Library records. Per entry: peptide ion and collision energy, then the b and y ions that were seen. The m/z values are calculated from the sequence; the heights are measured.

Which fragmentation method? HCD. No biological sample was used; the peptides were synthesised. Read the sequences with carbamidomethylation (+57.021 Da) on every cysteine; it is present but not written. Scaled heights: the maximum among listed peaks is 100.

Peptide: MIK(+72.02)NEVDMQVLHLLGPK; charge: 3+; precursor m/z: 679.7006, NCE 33
  147.113 59 = y1
  244.166 44 = y2
  245.132 38 = b2
  301.187 61 = y3
  332.711 23 = y6++
  414.271 39 = y4
  445.248 44 = b3
  527.355 31 = y5
  568.336 21 = y10++
  664.414 90 = y6
  675.384 22 = y12++
  739.905 19 = y13++
  777.498 100 = y7
  796.927 20 = y14++
  876.567 74 = y8
  896.985 39 = y15++
  945.994 16 = b16++
  1004.625 46 = y9
  1135.666 34 = y10
  1250.693 84 = y11
  1349.761 31 = y12
  1478.804 16 = y13
  1592.846 17 = y14

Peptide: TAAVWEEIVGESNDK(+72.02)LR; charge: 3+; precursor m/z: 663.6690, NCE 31
  173.092 31 = b2
  175.119 65 = y1
  244.129 37 = b3
  288.203 26 = y2
  343.198 5 = b4
  488.319 13 = y3
  545.280 10 = y9++
  603.346 4 = y4
  658.320 8 = b6
  717.389 15 = y5
  787.362 50 = b7
  804.421 33 = y6
  823.905 10 = y13++
  900.446 20 = b8
  933.464 27 = y7
  990.485 100 = y8
  1056.536 14 = b10
  1089.553 18 = y9

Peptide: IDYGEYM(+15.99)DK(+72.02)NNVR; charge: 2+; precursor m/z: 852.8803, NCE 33
  175.119 70 = y1
  229.118 67 = b2
  274.187 33 = y2
  388.230 36 = y3
  392.182 15 = b3
  449.203 12 = b4
  482.729 8 = y7++
  502.273 87 = y4
  564.261 22 = y8++
  578.246 5 = b5
  702.389 100 = y5
  738.825 10 = y11++
  817.416 96 = y6
  964.452 77 = y7
  1127.515 89 = y8
  1256.558 26 = y9
  1313.579 63 = y10
  1476.642 13 = y11
  1591.669 11 = y12